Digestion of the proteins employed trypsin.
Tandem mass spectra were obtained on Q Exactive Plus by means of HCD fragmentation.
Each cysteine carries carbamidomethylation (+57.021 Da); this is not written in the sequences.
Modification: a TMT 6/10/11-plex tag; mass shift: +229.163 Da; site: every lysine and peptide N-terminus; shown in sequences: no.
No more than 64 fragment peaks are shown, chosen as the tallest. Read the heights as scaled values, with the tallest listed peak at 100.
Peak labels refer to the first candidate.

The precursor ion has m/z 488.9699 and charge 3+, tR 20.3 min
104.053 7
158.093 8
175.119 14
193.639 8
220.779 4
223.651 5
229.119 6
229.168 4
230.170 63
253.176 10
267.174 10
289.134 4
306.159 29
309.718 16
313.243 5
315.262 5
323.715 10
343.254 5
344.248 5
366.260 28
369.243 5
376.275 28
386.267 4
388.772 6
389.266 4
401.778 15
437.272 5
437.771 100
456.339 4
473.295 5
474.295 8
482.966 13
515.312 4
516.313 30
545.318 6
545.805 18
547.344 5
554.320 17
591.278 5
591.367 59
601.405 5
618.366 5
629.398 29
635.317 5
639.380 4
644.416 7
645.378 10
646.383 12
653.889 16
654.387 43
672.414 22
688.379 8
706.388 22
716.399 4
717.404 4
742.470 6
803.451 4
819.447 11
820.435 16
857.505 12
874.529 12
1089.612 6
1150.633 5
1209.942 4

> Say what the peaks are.
b1^2 (193.639), internal-LD (229.119), intact tag (230.170), b2^2 (267.174), b3^2 (323.715), y1 (376.275), b1 (386.267), b5^2 (437.771), y2-17 (473.295), prec-18^3 (482.966), b2-17 (516.313), b7^2 (545.318), y3 (591.367), b3-17 (629.398), y4-18 (688.379), y4 (706.388), b4-17 (742.470), b5-17 (857.505), b5 (874.529), b7 (1089.612)

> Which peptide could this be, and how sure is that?
RFLLDTNK 99%

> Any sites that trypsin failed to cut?
Missed cleavages: 1; C-terminal to R1.